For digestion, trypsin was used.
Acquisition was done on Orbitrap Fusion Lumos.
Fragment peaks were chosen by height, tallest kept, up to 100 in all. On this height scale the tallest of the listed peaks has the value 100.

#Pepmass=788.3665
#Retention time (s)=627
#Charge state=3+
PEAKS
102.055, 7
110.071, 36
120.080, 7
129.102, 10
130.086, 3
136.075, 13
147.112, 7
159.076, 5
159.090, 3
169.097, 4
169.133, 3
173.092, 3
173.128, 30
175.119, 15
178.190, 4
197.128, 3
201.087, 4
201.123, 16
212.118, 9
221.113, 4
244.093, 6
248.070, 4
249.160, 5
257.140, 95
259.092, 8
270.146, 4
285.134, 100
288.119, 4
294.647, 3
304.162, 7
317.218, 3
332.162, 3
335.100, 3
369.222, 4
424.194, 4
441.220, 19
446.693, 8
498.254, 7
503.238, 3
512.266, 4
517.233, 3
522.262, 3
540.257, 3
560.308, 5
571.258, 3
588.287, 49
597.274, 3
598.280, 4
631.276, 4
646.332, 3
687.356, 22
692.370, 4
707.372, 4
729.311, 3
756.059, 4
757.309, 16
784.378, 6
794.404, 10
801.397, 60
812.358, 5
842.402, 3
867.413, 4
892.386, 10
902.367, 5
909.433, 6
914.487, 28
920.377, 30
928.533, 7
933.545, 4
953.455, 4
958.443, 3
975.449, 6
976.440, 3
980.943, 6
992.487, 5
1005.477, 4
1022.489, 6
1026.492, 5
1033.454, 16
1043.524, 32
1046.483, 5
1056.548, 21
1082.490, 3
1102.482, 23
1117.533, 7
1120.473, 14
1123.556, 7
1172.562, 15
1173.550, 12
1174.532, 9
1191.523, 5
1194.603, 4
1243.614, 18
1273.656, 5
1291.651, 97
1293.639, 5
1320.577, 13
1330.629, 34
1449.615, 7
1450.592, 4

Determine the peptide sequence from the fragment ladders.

Charge 3+ and m/z 788.3665 put the neutral mass of the precursor at 2362.078 Da.

y series (read from the C-terminus; start 19.018, water plus a proton):
y1 175.119: +156.101 = R
y2 304.162: +129.043 = E
y3 441.220: +137.058 = H
y4 588.287: +147.067 = F
y5 687.356: +99.069 = V
y6 801.397: +114.041 = N
y7 914.487: +113.090 = L/I
y8 1043.524: +129.037 = E
y9 1172.562: +129.038 = E
y10 1243.614: +71.052 = A
y11 1330.629: +87.015 = S
The whole peptide (MH+) lies 1032.46 above the last y ion, matching a gap of unknown composition

b ions: N-terminus first, starting mass one proton (1.007):
b2 201.123: +200.116 = possibly L/I + S, or T + V
b3 332.162: +131.039 = M
b5 540.257: +208.095 = possibly A + H
b6 597.274: +57.017 = G
b7 757.309: +160.035 = C(+57.02)
b8 920.377: +163.068 = Y
b9 1033.454: +113.077 = L/I
b10 1120.473: +87.019 = S
b11 1191.523: +71.050 = A
b12 1320.577: +129.054 = E
b13 1449.615: +129.038 = E

That gives <200.116>M<208.095>GC[+57.0215]YLSAEELNVFHER; these steps do not settle the rest. Each L may be isoleucine.

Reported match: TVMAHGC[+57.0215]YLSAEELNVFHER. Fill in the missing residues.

200.116 Da is TV, whose residues add up to 200.116.
208.095 Da is AH, whose residues add up to 208.096.
The peptide's calculated mass is 2362.083 Da.

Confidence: very strong
Assignments: [(285.134, "internal FH"), (257.140, "internal FH-CO"), (801.397, "y6"), (588.287, "y4"), (110.071, "Imm-H"), (1330.629, "y11"), (1043.524, "y8"), (920.377, "b8"), (173.128, "a2"), (914.487, "y7"), (1102.482, "b10-H2O"), (687.356, "y5"), (441.220, "y3"), (1243.614, "y10"), (757.309, "b7"), (1033.454, "b9"), (201.123, "b2"), (175.119, "y1"), (1172.562, "y9"), (1120.473, "b10"), (1320.577, "b12"), (136.075, "Imm-Y"), (259.092, "internal EE"), (102.055, "Imm-E"), (304.162, "y2"), (1449.615, "b13"), (120.080, "Imm-F"), (784.378, "y6-NH3"), (980.943, "y16²⁺"), (902.367, "b8-H2O"), (159.076, "internal SA"), (1026.492, "y8-NH3"), (1191.523, "b11"), (512.266, "a5"), (201.087, "internal AE"), (288.119, "internal SAE"), (424.194, "y3-NH3"), (221.113, "y3²⁺"), (597.274, "b6"), (173.092, "internal AE-CO"), (540.257, "b5"), (729.311, "a7"), (294.647, "y4²⁺"), (332.162, "b3"), (517.233, "b9²⁺"), (522.262, "y8²⁺"), (571.258, "y4-NH3")]